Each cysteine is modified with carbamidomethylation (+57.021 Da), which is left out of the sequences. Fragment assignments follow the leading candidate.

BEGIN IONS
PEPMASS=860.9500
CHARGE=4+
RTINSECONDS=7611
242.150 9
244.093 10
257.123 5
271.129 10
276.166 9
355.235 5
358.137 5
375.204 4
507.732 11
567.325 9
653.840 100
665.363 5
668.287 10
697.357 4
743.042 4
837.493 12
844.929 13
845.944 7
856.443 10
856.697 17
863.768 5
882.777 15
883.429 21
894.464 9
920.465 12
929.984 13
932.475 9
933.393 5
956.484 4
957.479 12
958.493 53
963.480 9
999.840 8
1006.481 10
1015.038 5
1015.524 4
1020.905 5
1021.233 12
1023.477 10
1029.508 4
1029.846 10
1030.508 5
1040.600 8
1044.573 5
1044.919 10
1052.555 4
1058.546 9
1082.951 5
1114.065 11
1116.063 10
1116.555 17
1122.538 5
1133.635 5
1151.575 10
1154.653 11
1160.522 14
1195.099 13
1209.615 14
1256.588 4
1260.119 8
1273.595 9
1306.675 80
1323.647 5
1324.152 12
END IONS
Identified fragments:
242.150,b2
276.166,y2
355.235,b3
665.363,b6-NH3
844.929,y14 2+
856.443,parent-H2O 4+
856.697,parent-NH3 4+
863.768,y24 3+
882.777,y25 3+
894.464,y15 2+
920.465,y26 3+
929.984,y16 2+
958.493,y17 2+
1015.038,y18 2+
1029.508,y29 3+
1029.846,y29 3+ isotope
1058.546,y19 2+
1116.063,y20 2+
1116.555,y20 2+ isotope
1151.575,y21 2+
1195.099,y22 2+
1323.647,y25 2+
1324.152,y25 2+ isotope
Sequence: QLLAQQLGAESADSIGAVLNSKDEQREIAETR
Certainty: very likely, 90%
Chemical formula: C143H242N44O54
Error: +4.8 ppm
Intensity explained: 35%
Bonds covered: 15 of 31
Source protein: N(6)-adenosine-methyltransferase non-catalytic subunit METTL14 (METTL14, Q9HCE5)
Taxon: Homo sapiens
Residues the ladder does not order: Q1-L2, A4-Q6, A9-E10, L19-E30, T31-R32

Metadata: The sample was sourced from Homo sapiens. Sample details: strain: HEK293T; material: cells. enzyme=trypsin. How were the ions fragmented? By HCD.